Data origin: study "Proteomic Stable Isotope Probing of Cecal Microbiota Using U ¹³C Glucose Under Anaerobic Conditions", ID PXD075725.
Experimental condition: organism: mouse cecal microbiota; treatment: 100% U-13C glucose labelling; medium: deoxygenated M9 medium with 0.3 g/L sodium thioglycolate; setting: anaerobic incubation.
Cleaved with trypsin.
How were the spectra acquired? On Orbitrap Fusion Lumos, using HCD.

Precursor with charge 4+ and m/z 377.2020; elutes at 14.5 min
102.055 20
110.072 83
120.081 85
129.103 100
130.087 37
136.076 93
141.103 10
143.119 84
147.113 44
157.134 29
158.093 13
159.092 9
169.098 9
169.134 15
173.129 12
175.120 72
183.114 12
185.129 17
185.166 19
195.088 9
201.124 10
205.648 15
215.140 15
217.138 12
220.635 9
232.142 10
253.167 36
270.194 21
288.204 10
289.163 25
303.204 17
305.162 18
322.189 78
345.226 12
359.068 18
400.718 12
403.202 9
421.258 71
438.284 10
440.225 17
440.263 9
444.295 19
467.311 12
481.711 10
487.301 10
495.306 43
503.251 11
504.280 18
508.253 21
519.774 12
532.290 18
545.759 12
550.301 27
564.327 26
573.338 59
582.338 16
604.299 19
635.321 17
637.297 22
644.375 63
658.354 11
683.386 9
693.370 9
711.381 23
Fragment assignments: [(147.11, "y(1)"), (303.20, "y(3)"), (440.26, "y(4)"), (220.64, "y(4) 2+"), (604.30, "y(10) 2+"), (403.20, "y(10) 3+"), (129.10, "y(1)-H2O"), (130.09, "y(1)-NH3"), (141.10, "b(3)-H2O 2+"), (143.12, "a(2)"), (102.06, "imm(E)"), (110.07, "imm(H)"), (120.08, "imm(F)"), (136.08, "imm(Y)")]
Putative peptide: GLKDRFEGYHGVK
P(correct): 90%
Chemical formula: C68H104N20O19; Theoretical neutral mass: 1504.7787 Da; Precursor error: +0.2 ppm; Matched intensity: 37%